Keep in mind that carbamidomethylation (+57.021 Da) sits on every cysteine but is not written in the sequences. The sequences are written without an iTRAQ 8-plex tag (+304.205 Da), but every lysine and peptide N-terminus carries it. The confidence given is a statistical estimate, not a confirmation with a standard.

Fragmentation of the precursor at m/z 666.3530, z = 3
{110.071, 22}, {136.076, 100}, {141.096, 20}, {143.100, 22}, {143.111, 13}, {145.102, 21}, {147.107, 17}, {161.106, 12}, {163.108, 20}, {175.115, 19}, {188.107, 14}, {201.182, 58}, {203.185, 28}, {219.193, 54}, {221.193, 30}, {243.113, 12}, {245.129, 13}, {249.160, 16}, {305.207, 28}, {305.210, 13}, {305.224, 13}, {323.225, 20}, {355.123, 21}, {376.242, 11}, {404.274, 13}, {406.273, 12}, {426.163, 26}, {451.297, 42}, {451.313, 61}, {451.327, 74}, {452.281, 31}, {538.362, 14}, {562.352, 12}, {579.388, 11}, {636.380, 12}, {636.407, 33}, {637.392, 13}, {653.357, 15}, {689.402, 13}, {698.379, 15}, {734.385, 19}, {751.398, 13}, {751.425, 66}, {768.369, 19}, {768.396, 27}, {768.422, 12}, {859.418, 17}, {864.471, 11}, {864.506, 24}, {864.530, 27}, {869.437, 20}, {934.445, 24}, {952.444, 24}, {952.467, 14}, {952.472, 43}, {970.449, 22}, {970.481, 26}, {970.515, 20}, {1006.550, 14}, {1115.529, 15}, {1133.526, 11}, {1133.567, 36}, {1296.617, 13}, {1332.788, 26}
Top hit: FGGSDTTYIDGQK
Match probability: 99%
Theoretical neutral mass: 1996.0363 Da
Precursor mass error: +0.4 ppm
Share of listed intensity explained: 32%
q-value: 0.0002
Source protein: CG-1 domain-containing protein (Ahy_A10g050816, A0A445BAK6)
Protein positions: 269-281
Residues the ladder does not order: G2-S4
Fragment ions: 136.08: immonium Y | 751.43: y4 | 451.31: y1 | 636.41: y3 | 452.28: b1 | 768.40: b5 | 970.48: b7 | 864.51: y5 | 869.44: b6 | 734.39: y4-NH3 | 653.36: b4 | 1115.53: b8-H2O | 952.47: b7-H2O | 562.35: y2-NH3 | 1133.53: b8 | 579.39: y2

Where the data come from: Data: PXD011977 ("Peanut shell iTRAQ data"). Organism: Arachis hypogaea. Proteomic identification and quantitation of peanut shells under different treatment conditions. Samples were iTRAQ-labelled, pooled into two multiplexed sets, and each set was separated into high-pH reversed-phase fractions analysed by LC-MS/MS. The proteins underwent trypsin digestion. Instrument = TripleTOF 5600.